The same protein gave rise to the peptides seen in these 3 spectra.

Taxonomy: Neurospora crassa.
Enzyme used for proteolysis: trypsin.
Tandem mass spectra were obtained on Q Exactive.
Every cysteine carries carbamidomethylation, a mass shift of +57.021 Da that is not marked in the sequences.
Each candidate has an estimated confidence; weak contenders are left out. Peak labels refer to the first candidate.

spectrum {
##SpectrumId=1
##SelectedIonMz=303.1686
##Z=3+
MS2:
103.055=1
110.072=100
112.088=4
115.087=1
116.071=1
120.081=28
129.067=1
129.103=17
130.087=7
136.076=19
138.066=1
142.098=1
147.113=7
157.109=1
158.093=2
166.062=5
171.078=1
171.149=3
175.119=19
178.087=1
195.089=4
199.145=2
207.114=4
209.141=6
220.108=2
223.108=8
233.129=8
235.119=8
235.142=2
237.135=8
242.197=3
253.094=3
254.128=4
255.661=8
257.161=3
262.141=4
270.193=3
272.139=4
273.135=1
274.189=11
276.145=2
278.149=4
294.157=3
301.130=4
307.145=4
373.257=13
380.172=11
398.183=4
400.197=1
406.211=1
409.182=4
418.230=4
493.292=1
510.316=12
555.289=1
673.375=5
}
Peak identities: 175.12 = y1 +R, 274.19 = y2 +V, 373.26 = y3 +V, 510.32 = y4 +H, 255.66 = y4(2+), 673.38 = y5 +Y, 235.12 = b2 +HP, 398.18 = b3 +Y, 157.11 = y1-H2O, 158.09 = y1-NH3, 257.16 = y2-NH3, 493.29 = y4-NH3, 380.17 = b3-H2O, 171.15 = internal VV-CO, 199.15 = internal VV, 209.14 = internal HV-CO, 237.14 = internal HV, 273.14 = internal YH-CO, 301.13 = internal YH, 400.20 = internal YHV, 110.07 = imm. H, 112.09 = imm. R-NH3, 136.08 = imm. Y
Best match: HPYHVVR
Match probability: 0.99

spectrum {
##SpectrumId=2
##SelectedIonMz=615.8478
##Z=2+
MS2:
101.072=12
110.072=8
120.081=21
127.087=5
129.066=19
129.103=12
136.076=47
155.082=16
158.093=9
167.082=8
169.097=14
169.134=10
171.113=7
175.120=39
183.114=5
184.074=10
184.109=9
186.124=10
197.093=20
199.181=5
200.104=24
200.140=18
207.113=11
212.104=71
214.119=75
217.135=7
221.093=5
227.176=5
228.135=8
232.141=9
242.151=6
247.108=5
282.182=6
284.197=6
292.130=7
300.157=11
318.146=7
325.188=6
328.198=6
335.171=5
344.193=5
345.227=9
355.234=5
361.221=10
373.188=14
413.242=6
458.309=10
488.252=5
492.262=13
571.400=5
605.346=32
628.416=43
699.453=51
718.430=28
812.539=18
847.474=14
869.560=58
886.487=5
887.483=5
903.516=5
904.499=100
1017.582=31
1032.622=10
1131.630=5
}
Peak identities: 175.12 = y1 +R, 361.22 = y3 +SV, 492.26 = y4 +M, 605.35 = y5 +I, 718.43 = y6 +I, 847.47 = y7 +Q[Deamidated], 904.50 = y8 +G, 1017.58 = y9 +I, 1131.63 = y10 +N, 214.12 = b2 +VN, 158.09 = y1-NH3, 344.19 = y3-NH3, 886.49 = y8-H2O, 197.09 = b2-NH3, 186.12 = a2, 300.16 = internal IGQ[Deamidated], 413.24 = internal IGQ[Deamidated]I, 887.48 = y8-H2O 13C
Best match: VNIGQ[Deamidated]IIMSVR
Match probability: 0.99

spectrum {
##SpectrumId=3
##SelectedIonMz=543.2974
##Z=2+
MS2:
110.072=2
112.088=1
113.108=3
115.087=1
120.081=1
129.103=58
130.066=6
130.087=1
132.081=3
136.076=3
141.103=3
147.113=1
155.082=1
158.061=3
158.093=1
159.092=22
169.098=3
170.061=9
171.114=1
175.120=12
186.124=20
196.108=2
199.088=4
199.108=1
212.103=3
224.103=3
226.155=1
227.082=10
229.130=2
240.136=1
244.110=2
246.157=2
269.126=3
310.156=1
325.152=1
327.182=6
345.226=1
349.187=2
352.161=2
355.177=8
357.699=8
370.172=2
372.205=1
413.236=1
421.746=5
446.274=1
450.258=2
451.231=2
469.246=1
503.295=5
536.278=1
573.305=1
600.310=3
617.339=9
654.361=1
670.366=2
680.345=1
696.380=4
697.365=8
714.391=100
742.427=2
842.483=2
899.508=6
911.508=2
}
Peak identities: 175.12 = y1 +R, 246.16 = y2 +A, 345.23 = y3 +V, 446.27 = y4 +T, 503.30 = y5 +G, 617.34 = y6 +N, 714.39 = y7 +P, 357.70 = y7(2+), 842.48 = y8 +K, 421.75 = y8(2+), 899.51 = y9 +G, 450.26 = y9(2+), 244.11 = b2 +WG, 372.21 = b3 +K, 158.09 = y1-NH3, 229.13 = y2-NH3, 600.31 = y6-NH3, 696.38 = y7-H2O, 697.37 = y7-NH3, 349.19 = y7-NH3(2+), 413.24 = y8-NH3(2+), 355.18 = b3-NH3, 171.11 = internal VA, 186.12 = internal GK, 212.10 = internal PN, 226.16 = internal KP, 269.13 = internal PNG, 370.17 = internal PNGT, 469.25 = internal PNGTV, 112.09 = imm. R-NH3, 159.09 = imm. W
Best match: WGKPNGTVAR
Match probability: 0.99

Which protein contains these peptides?
60S ribosomal protein L10 (NCU08964, Q7S7F0).

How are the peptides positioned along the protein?
HPYHVVR (92-98), WGKPNGTVAR (119-128), VNIGQIIMSVR (129-139).

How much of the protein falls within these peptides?
Together they cover 28 out of 221 residues (13%).